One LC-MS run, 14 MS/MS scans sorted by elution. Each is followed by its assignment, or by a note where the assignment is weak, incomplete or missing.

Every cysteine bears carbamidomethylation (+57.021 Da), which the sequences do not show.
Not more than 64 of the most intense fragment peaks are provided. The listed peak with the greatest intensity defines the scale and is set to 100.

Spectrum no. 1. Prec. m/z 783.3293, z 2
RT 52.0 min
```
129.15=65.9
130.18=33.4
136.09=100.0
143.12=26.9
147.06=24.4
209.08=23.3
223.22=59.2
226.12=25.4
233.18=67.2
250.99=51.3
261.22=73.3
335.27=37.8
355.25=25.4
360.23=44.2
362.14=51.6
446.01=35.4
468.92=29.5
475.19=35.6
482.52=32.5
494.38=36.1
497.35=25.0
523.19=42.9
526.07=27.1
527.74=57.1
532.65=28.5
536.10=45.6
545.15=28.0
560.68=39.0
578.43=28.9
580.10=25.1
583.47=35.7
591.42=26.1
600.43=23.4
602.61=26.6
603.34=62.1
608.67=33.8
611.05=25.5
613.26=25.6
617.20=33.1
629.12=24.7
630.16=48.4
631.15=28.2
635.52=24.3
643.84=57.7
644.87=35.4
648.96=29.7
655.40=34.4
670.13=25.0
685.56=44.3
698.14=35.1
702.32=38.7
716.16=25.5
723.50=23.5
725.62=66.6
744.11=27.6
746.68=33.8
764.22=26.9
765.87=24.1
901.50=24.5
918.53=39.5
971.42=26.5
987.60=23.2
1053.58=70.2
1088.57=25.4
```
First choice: YSETS(+79.97)EADKDVNK (0.80); or YSET(+79.97)SEADKDVNK (0.15)
Too few site-determining ions to place the modification firmly.
Organism: Saccharomyces cerevisiae
Measured neutral mass: 1564.644 Da
Assignments (best match):
| m/z | ion |
|---|---|
| 129.15 | y1-H2O |
| 147.06 | y1 |
| 223.22 | a2 |
| 233.18 | b2-H2O |
| 250.99 | b2 |
| 261.22 | y2 |
| 360.23 | y3 |
| 362.14 | b3-H2O |
| 475.19 | y4 |
| 494.38 | y9-H3PO4(2+) |
| 497.35 | b9-H3PO4(2+) |
| 603.34 | y5 |
| 630.16 | b5-H2O |
| 901.50 | y8-NH3 |
| 918.53 | y8 |
| 987.60 | y9-H3PO4 |
| 1088.57 | y10-H3PO4 |

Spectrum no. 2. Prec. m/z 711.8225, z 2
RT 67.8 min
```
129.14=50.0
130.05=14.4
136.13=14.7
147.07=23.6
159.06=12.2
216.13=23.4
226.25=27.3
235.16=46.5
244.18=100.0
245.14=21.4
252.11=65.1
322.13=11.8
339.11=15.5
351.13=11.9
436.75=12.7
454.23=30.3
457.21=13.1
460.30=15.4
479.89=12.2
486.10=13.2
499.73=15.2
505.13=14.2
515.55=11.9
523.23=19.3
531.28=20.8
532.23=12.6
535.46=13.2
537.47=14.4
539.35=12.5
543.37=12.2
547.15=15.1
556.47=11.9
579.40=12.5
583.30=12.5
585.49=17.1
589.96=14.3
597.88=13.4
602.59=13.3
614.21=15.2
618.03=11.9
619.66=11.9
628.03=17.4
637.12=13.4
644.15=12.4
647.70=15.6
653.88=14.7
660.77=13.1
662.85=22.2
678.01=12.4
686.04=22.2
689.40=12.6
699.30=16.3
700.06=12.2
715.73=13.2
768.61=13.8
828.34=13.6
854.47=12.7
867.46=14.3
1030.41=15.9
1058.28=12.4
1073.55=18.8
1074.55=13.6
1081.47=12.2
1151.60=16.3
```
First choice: NHSDS(+79.97)ISASSLPK (0.80); or NHSDSIS(+79.97)ASSLPK (0.15)
Too few site-determining ions to place the modification firmly.
Organism: Saccharomyces cerevisiae
Measured neutral mass: 1421.630 Da
Assignments (best match):
| m/z | ion |
|---|---|
| 129.14 | y1-H2O |
| 147.07 | y1 |
| 235.16 | b2-NH3 |
| 244.18 | y2 |
| 252.11 | b2 |
| 322.13 | b3-NH3 |
| 339.11 | b3 |
| 454.23 | b4 |
| 523.23 | b5-H3PO4 |
| 531.28 | y5 |
| 589.96 | b12-H3PO4(2+) |
| 662.85 | precursor-H3PO4(2+) |
| 689.40 | y7 |
| 1073.55 | y11-H3PO4 |
| 1074.55 | y11-H3PO4 isotope |
| 1081.47 | b11-H3PO4 |

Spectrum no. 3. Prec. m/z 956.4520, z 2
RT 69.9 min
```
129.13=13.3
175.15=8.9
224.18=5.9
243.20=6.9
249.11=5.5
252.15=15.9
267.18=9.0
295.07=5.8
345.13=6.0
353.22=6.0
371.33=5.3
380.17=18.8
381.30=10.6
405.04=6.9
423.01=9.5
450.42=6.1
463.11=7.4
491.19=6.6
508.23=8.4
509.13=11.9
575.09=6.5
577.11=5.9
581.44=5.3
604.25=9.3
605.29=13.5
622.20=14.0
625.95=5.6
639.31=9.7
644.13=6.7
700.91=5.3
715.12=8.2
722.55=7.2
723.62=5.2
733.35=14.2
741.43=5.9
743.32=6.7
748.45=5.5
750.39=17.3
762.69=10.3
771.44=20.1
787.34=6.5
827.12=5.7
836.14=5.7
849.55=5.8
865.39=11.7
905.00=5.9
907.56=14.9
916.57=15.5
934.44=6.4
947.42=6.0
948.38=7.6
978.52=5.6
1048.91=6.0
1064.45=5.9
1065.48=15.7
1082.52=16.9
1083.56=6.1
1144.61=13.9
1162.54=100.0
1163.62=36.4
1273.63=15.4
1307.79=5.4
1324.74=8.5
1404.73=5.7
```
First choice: KLEHNQPSISY(+79.97)ICSR (0.80); or KLEHNQPSISYICS(+79.97)R (0.10); or KLEHNQPSIS(+79.97)YICSR (0.10)
Too few site-determining ions to place the modification firmly.
Organism: Saccharomyces cerevisiae
Measured neutral mass: 1910.889 Da
Assignments (best match):
| m/z | ion |
|---|---|
| 175.15 | y1 |
| 224.18 | b2-H2O |
| 353.22 | b3-H2O |
| 371.33 | b3 |
| 491.19 | b4-NH3 |
| 508.23 | b4 |
| 604.25 | b5-H2O |
| 605.29 | b5-NH3 |
| 722.55 | a6 |
| 733.35 | b6-NH3 |
| 750.39 | b6 |
| 771.44 | y12(2+) |
| 865.39 | y6 |
| 916.57 | b8-H2O |
| 934.44 | b8 |
| 947.42 | precursor-H2O(2+) |
| 978.52 | y7 |
| 1065.48 | y8 |
| 1144.61 | y9-H2O |
| 1162.54 | y9 |
| 1163.62 | y9 isotope |
| 1273.63 | y10-NH3 |
| 1404.73 | y11 |

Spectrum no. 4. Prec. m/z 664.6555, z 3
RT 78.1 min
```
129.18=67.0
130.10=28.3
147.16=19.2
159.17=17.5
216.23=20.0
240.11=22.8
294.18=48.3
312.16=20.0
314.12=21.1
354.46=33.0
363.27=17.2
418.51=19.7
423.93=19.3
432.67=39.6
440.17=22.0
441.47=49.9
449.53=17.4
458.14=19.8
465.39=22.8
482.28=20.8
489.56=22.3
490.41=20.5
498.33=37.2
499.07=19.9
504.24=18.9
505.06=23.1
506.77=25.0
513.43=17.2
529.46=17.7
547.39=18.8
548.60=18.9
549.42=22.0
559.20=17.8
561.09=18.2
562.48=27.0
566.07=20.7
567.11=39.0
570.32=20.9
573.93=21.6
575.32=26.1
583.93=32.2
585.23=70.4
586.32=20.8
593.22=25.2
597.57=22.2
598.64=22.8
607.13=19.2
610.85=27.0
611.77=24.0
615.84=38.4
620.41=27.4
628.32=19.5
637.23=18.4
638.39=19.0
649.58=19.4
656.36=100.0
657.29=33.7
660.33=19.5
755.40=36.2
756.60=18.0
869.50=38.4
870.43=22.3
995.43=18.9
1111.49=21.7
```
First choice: KRSDVS(+79.97)QNQNVASGFFK (0.85); or KRS(+79.97)DVSQNQNVASGFFK (0.15)
Too few site-determining ions to place the modification firmly.
Calculated monoisotopic mass: 1990.9262 Da
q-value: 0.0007
Organism: Saccharomyces cerevisiae
Measured neutral mass: 1990.945 Da
Assignments (best match):
| m/z | ion |
|---|---|
| 129.18 | y1-H2O |
| 147.16 | y1 |
| 294.18 | y2 |
| 441.47 | b7(2+) or y3 |
| 449.53 | b8-H3PO4(2+) |
| 498.33 | y4 |
| 513.43 | b9-H3PO4(2+) |
| 562.48 | b9(2+) |
| 567.11 | b15(3+) |
| 570.32 | b10-H3PO4(2+) |
| 585.23 | y5 |
| 620.41 | y11(2+) |
| 638.39 | y6-H2O |
| 656.36 | y6 |
| 657.29 | y6 isotope |
| 755.40 | y7 |
| 869.50 | y8 |
| 870.43 | y8 isotope |
| 995.43 | b8 |
| 1111.49 | y10 |

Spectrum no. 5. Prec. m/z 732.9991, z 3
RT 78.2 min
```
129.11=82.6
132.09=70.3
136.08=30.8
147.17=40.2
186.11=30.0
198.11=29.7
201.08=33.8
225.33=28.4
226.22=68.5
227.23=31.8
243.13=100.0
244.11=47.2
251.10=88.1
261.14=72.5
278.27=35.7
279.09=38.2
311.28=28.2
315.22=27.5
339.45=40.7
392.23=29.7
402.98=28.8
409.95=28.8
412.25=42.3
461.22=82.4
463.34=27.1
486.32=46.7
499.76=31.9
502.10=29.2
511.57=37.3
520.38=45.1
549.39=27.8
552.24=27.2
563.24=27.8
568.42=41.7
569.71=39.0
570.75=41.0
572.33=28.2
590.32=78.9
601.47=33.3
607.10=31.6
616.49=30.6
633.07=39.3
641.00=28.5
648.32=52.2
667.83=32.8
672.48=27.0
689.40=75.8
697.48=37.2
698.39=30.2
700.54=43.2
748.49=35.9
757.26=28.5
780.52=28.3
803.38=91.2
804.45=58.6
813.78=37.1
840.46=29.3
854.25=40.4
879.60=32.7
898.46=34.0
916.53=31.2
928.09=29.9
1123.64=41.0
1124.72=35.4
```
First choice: NQCDS(+79.97)PKENQINVESLNK (0.99)
Calculated monoisotopic mass: 2195.9518 Da
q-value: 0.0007
Organism: Saccharomyces cerevisiae
Measured neutral mass: 2195.975 Da
Assignments:
| m/z | ion |
|---|---|
| 129.11 | y1-H2O |
| 147.17 | y1 |
| 243.13 | b2 |
| 261.14 | y2 |
| 461.22 | y4 |
| 520.38 | b8(2+) |
| 572.33 | y5-H2O |
| 590.32 | y5 |
| 641.00 | b10(2+) |
| 689.40 | y6 |
| 700.54 | precursor-H3PO4(3+) |
| 757.26 | y13(2+) |
| 803.38 | y7 |
| 840.46 | y14(2+) |
| 916.53 | y8 |

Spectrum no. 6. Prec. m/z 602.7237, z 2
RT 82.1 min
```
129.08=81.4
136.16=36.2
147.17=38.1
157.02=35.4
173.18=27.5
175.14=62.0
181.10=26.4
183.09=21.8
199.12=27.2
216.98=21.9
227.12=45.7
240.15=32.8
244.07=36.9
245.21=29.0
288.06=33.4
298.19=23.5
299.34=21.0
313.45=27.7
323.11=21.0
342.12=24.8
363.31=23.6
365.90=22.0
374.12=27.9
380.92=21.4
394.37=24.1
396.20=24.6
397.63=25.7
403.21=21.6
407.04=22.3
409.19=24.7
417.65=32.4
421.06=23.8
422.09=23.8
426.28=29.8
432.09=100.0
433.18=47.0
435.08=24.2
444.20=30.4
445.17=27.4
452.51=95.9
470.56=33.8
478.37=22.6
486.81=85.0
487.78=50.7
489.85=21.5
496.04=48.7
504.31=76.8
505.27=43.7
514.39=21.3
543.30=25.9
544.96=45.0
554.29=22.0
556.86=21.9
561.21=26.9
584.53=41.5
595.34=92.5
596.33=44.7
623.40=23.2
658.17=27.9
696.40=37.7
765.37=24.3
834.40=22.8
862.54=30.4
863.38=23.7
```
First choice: S(+79.97)SSS(+79.97)TYGSIR (0.50); or SS(+79.97)SS(+79.97)TYGSIR (0.40)
Too few site-determining ions to place the modification firmly.
Organism: Saccharomyces cerevisiae
Measured neutral mass: 1203.433 Da
Assignments (best match):
| m/z | ion |
|---|---|
| 136.16 | imm(Y) |
| 157.02 | b2-H3PO4 |
| 175.14 | y1 |
| 227.12 | a2 |
| 244.07 | b3-H3PO4 |
| 298.19 | y5(2+) |
| 342.12 | b3 |
| 595.34 | y5 |
| 596.33 | y5 isotope |
| 696.40 | y6 |
| 765.37 | y7-H3PO4 |
| 863.38 | y7 |

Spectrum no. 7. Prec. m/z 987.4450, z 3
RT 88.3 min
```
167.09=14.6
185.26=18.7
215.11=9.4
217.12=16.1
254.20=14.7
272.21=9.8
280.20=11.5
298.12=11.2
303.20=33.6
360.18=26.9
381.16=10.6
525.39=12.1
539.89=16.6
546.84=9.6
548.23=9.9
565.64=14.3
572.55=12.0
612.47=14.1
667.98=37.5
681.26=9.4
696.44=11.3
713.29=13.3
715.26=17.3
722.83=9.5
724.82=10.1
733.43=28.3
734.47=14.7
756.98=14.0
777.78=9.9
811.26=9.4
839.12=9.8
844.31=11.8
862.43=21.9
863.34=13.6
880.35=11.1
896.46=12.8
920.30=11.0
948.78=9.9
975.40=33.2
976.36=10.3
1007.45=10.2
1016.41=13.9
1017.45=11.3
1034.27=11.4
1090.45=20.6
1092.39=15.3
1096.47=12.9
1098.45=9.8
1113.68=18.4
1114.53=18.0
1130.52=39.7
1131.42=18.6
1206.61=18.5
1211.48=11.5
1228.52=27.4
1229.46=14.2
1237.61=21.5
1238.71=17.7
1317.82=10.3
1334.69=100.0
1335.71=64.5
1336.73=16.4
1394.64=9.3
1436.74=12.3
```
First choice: NRANSS(+79.97)TSSENPSLTPFDIESNNDRK (0.35); or NRANS(+79.97)STSSENPSLTPFDIESNNDRK (0.30); or NRANSST(+79.97)SSENPSLTPFDIESNNDRK (0.15); or NRANSSTS(+79.97)SENPSLTPFDIESNNDRK (0.05)
Too few site-determining ions to place the modification firmly.
Organism: Saccharomyces cerevisiae
Measured neutral mass: 2959.313 Da
Assignments (best match):
| m/z | ion |
|---|---|
| 254.20 | b2-NH3 |
| 272.21 | b5(2+) |
| 303.20 | y2 |
| 667.98 | y11(2+) |
| 713.29 | b7-H3PO4 |
| 733.43 | y6 |
| 734.47 | y6 isotope |
| 811.26 | b7 |
| 862.43 | y7 |
| 863.34 | y7 isotope |
| 880.35 | b8-H2O |
| 975.40 | y8 |
| 976.36 | y8 isotope |
| 1016.41 | b10-H3PO4 |
| 1017.45 | b10-H3PO4 isotope |
| 1090.45 | y9 |
| 1096.47 | b10-H2O |
| 1130.52 | b11-H3PO4 |
| 1131.42 | b11-H3PO4 isotope |
| 1211.48 | b11-NH3 |
| 1228.52 | b11 |
| 1229.46 | b11 isotope |
| 1237.61 | y10 |
| 1238.71 | y10 isotope |
| 1334.69 | y11 |
| 1335.71 | y11 isotope |

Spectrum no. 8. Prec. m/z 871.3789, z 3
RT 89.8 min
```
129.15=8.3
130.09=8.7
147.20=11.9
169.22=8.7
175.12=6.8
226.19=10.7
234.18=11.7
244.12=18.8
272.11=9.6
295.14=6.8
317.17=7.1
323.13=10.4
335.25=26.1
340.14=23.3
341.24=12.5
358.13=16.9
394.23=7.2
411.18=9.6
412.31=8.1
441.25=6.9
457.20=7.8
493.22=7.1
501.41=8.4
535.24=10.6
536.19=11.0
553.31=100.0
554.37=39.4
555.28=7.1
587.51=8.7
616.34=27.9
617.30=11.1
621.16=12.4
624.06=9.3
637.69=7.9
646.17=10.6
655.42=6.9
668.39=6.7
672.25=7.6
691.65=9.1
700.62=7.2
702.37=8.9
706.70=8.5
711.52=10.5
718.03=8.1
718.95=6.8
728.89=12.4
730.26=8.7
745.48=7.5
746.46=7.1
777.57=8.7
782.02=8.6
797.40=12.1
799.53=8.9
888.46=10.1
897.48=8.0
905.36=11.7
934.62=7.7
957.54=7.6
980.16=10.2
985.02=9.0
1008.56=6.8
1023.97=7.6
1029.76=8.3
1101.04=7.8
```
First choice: SS(+79.97)SSTSLNSHSPLMTAM(+15.99)EDPPSPR (0.25); or S(+79.97)SSSTSLNSHSPLMTAM(+15.99)EDPPSPR (0.15); or SSS(+79.97)STSLNSHSPLMTAM(+15.99)EDPPSPR (0.15); or SSSS(+79.97)TSLNSHSPLMTAM(+15.99)EDPPSPR (0.10); or something unlisted (0.35)
Too few site-determining ions to place the modification firmly.
Measured neutral mass: 2611.115 Da
Assignments (best match):
| m/z | ion |
|---|---|
| 175.12 | y1 |
| 244.12 | b3-H3PO4 |
| 272.11 | y2 |
| 411.18 | b4-H2O |
| 553.31 | y5 |
| 554.37 | y5 isotope |
| 668.39 | y6 |
| 730.26 | b7 |
| 797.40 | y7 |
| 799.53 | b15(2+) |

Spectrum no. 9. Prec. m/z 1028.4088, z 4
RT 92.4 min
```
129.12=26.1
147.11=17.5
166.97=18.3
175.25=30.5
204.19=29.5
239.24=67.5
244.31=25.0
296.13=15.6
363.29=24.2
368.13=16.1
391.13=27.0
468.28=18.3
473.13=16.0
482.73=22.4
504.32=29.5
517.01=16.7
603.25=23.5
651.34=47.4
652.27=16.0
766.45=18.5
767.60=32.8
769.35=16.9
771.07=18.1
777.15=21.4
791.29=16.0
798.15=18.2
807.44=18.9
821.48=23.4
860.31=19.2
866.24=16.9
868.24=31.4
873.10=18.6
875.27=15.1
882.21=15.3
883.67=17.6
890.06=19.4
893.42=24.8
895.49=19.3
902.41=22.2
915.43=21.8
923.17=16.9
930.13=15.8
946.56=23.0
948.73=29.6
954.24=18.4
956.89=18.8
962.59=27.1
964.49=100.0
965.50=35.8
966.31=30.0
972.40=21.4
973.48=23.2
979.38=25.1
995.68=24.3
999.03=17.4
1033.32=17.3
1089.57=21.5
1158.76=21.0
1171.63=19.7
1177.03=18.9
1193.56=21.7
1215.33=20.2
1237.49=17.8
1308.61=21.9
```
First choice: THNDEDNENT(+79.97)ANDKGSDKDNNS(+79.97)VEDNNPTDFLTDR (0.30); or THNDEDNENT(+79.97)ANDKGS(+79.97)DKDNNSVEDNNPTDFLTDR (0.25); or THNDEDNENTANDKGS(+79.97)DKDNNS(+79.97)VEDNNPTDFLTDR (0.20); or T(+79.97)HNDEDNENT(+79.97)ANDKGSDKDNNSVEDNNPTDFLTDR (0.05); or something unlisted (0.20)
Too few site-determining ions to place the modification firmly.
Organism: Saccharomyces cerevisiae
Measured neutral mass: 4109.606 Da
Assignments (best match):
| m/z | ion |
|---|---|
| 175.25 | y1 |
| 239.24 | b2 |
| 391.13 | y3 |
| 468.28 | b4 |
| 482.73 | y8(2+) |
| 504.32 | y4 |
| 651.34 | y5 |
| 652.27 | y5 isotope |
| 766.45 | y6 |
| 868.24 | b15(2+) |
| 946.56 | y8-H2O |
| 964.49 | y8 |
| 965.50 | y8 isotope |
| 1033.32 | b18(2+) |
| 1215.33 | y31(3+) |

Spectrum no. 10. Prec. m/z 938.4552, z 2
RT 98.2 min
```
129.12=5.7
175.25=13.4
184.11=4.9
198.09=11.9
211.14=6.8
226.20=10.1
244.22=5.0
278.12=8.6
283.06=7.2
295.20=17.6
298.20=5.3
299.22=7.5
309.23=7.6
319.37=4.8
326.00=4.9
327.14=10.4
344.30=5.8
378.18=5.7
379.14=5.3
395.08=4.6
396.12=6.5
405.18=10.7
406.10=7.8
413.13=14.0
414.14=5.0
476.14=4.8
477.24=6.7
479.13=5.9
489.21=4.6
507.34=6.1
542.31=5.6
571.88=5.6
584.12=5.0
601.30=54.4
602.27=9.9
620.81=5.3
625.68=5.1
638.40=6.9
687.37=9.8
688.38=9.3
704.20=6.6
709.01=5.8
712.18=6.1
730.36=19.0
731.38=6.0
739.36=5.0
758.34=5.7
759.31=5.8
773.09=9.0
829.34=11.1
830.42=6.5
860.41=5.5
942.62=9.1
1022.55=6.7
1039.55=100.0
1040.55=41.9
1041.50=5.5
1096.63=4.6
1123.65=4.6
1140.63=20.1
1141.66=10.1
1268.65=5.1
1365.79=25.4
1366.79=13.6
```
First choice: NTQS(+79.97)PQTPLVEPVTER (0.95); or NT(+79.97)QSPQTPLVEPVTER (0.05)
Too few site-determining ions to place the modification firmly.
Calculated monoisotopic mass: 1874.8775 Da
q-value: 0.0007
Organism: Saccharomyces cerevisiae
Measured neutral mass: 1874.896 Da
Assignments (best match):
| m/z | ion |
|---|---|
| 175.25 | y1 |
| 198.09 | b2-H2O |
| 327.14 | b3-NH3 |
| 405.18 | y3 |
| 413.13 | b4-H3PO4 |
| 414.14 | b4-H3PO4 isotope |
| 601.30 | y5 |
| 602.27 | y5 isotope |
| 638.40 | b6-H3PO4 |
| 730.36 | y6 |
| 731.38 | y6 isotope |
| 739.36 | b7-H3PO4 |
| 829.34 | y7 |
| 830.42 | y7 isotope |
| 942.62 | y8 |
| 1022.55 | y9-NH3 |
| 1039.55 | y9 |
| 1040.55 | y9 isotope |
| 1123.65 | y10-NH3 |
| 1140.63 | y10 |
| 1141.66 | y10 isotope |
| 1268.65 | y11 |
| 1365.79 | y12 |
| 1366.79 | y12 isotope |

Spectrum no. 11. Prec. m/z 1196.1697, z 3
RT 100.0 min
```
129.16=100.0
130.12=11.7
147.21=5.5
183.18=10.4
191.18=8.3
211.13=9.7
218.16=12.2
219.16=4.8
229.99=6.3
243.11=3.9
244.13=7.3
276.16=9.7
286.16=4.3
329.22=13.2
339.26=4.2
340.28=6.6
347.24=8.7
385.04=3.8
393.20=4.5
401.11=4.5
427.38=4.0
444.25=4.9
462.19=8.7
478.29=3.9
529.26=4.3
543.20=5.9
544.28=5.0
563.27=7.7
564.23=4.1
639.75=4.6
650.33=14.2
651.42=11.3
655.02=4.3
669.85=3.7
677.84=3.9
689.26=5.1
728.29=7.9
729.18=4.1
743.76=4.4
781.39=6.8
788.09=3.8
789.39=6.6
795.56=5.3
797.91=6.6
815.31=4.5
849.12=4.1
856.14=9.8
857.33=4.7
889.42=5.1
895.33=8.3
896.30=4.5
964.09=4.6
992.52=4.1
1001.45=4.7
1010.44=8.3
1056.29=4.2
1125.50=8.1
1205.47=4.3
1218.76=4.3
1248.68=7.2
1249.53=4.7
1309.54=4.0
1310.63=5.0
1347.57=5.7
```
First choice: AFKPLESDADKYNDVIEDES(+79.97)DDDNMSTDEAK (0.80); or AFKPLES(+79.97)DADKYNDVIEDESDDDNMSTDEAK (0.05)
Too few site-determining ions to place the modification firmly.
Organism: Saccharomyces cerevisiae
Measured neutral mass: 3585.487 Da
Assignments (best match):
| m/z | ion |
|---|---|
| 129.16 | y1-H2O |
| 147.21 | y1 |
| 191.18 | a2 |
| 218.16 | y2 |
| 329.22 | b3-H2O or y3-H2O |
| 347.24 | y3 or b3 |
| 462.19 | y4 |
| 563.27 | y5 |
| 650.33 | y6 |
| 781.39 | y7 |
| 797.91 | b14(2+) |
| 895.33 | y8 |
| 896.30 | y8 isotope |
| 992.52 | y9-H2O |
| 1010.44 | y9 |
| 1125.50 | y10 |
| 1309.54 | y12-H3PO4 |

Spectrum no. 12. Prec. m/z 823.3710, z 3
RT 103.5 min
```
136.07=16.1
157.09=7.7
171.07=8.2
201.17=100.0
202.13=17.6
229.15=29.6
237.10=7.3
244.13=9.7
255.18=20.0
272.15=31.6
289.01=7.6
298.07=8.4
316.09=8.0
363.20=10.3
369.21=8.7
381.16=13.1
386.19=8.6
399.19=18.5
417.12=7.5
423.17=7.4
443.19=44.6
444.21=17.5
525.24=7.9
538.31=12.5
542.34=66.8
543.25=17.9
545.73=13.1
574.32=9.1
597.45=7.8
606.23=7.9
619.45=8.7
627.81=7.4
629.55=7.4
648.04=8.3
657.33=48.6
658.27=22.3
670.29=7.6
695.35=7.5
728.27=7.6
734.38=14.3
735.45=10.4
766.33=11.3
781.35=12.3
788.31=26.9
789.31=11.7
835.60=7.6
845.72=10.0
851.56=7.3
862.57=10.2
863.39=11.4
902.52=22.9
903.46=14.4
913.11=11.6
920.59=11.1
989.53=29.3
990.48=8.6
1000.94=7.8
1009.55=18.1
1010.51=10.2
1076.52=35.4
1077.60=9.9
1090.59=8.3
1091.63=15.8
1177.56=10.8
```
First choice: DLSTLVHSSS(+79.97)PSTSSNMDVGNPR (0.50); or DLSTLVHSS(+79.97)SPSTSSNMDVGNPR (0.20); or DLSTLVHS(+79.97)SSPSTSSNMDVGNPR (0.15); or DLSTLVHSSSPS(+79.97)TSSNMDVGNPR (0.10)
Too few site-determining ions to place the modification firmly.
Organism: Saccharomyces cerevisiae
Measured neutral mass: 2467.091 Da
Assignments (best match):
| m/z | ion |
|---|---|
| 157.09 | y1-H2O |
| 201.17 | a2 |
| 229.15 | b2 |
| 255.18 | y2-NH3 |
| 272.15 | y2 |
| 298.07 | b3-H2O |
| 316.09 | b3 |
| 369.21 | y3-NH3 |
| 386.19 | y3 |
| 399.19 | b4-H2O |
| 417.12 | b4 |
| 443.19 | y4 |
| 444.21 | y4 isotope |
| 525.24 | y5-NH3 |
| 542.34 | y5 |
| 543.25 | y5 isotope |
| 597.45 | b12-H3PO4(2+) |
| 629.55 | b6 |
| 648.04 | b13-H3PO4(2+) |
| 657.33 | y6 |
| 658.27 | y6 isotope |
| 766.33 | b7 |
| 788.31 | y7 |
| 789.31 | y7 isotope |
| 835.60 | b8-H2O |
| 902.52 | y8 |
| 903.46 | y8 isotope |
| 920.59 | y17(2+) |
| 989.53 | y9 |
| 990.48 | y9 isotope |
| 1009.55 | b10-H3PO4 |
| 1010.51 | b10-H3PO4 isotope |
| 1076.52 | y10 |
| 1077.60 | y10 isotope |
| 1177.56 | y11 |

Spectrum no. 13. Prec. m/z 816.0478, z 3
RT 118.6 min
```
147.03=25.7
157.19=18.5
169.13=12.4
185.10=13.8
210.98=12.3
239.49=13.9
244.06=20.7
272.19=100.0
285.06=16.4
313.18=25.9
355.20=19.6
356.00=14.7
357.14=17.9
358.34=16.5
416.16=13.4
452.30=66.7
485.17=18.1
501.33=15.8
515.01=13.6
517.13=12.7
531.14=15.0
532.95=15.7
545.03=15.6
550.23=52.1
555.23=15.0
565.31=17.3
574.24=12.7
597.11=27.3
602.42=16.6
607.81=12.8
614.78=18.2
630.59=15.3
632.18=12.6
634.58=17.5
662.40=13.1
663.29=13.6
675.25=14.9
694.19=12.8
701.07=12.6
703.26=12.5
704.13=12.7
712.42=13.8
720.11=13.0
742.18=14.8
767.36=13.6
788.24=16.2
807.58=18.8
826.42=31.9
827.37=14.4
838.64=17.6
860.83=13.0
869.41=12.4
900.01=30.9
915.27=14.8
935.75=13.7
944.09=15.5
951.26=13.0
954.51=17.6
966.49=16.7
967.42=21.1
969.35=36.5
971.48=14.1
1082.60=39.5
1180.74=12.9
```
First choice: KTSQS(+79.97)LEDLPSQQNFIPT(+79.97)PR (0.40); or KTS(+79.97)QSLEDLPSQQNFIPT(+79.97)PR (0.30); or KT(+79.97)SQSLEDLPSQQNFIPT(+79.97)PR (0.30)
Too few site-determining ions to place the modification firmly.
Organism: Saccharomyces cerevisiae
Measured neutral mass: 2445.122 Da
Assignments (best match):
| m/z | ion |
|---|---|
| 157.19 | y1-H2O |
| 272.19 | y2 |
| 355.20 | y3-H3PO4 |
| 452.30 | y4-H3PO4 |
| 485.17 | b8(2+) |
| 550.23 | y4 |
| 565.31 | y5-H3PO4 |
| 634.58 | y10(2+) |
| 663.29 | y5 |
| 712.42 | y6-H3PO4 |
| 826.42 | y7-H3PO4 |
| 827.37 | y7-H3PO4 isotope |
| 900.01 | b16-H3PO4(2+) |
| 954.51 | y8-H3PO4 |
| 969.35 | b8 |
| 1082.60 | b9 or y9-H3PO4 |
| 1180.74 | y9 |

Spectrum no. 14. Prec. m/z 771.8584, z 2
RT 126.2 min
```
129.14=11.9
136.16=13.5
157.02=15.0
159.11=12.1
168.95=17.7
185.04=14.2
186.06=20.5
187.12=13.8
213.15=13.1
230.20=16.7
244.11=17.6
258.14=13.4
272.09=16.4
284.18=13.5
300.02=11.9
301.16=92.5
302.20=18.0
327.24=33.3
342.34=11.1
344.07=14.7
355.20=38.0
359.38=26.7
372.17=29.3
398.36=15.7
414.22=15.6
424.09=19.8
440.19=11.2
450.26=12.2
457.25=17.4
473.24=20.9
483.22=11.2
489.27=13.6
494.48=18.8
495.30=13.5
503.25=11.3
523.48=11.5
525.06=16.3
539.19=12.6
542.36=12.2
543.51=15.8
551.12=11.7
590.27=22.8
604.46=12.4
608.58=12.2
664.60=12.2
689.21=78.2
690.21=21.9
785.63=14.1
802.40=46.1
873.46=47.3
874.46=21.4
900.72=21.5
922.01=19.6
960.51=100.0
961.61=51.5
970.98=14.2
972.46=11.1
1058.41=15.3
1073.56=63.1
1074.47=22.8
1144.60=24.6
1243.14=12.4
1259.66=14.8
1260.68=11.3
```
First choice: ANDALSAIFS(+79.97)NPSR (0.98)
Calculated monoisotopic mass: 1541.6875 Da
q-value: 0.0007
Organism: Saccharomyces cerevisiae
Measured neutral mass: 1541.702 Da
Assignments:
| m/z | ion |
|---|---|
| 186.06 | b2 |
| 284.18 | b3-NH3 |
| 301.16 | b3 |
| 355.20 | b4-NH3 |
| 372.17 | b4 |
| 457.25 | a5 |
| 473.24 | y4 |
| 542.36 | y5-H3PO4 |
| 802.40 | y7-H3PO4 |
| 873.46 | y8-H3PO4 |
| 874.46 | y8-H3PO4 isotope |
| 960.51 | y9-H3PO4 |
| 961.61 | y9-H3PO4 isotope |
| 972.46 | b10-H3PO4 |
| 1058.41 | y9 |
| 1073.56 | y10-H3PO4 |
| 1074.47 | y10-H3PO4 isotope |
| 1144.60 | y11-H3PO4 |
| 1259.66 | y12-H3PO4 |
| 1260.68 | y12-H3PO4 isotope |

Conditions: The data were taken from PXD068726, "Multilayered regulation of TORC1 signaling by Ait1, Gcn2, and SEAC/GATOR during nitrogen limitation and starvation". The origin of the sample is Saccharomyces cerevisiae. The study examines how the TORC1 regulators Ait1, Gcn2 and SEAC/GATOR tune TORC1 signalling in budding yeast as cells shift from glutamine to proline medium and then to complete nitrogen starvation. Phosphoproteomics, with total protein measured from the enrichment flow-through, is compared across mutant strains and nitrogen conditions. The peptides result from digestion with trypsin. Mass spectrometer used: Orbitrap Fusion Lumos. Fragment m/z values are accurate only to about 0.5.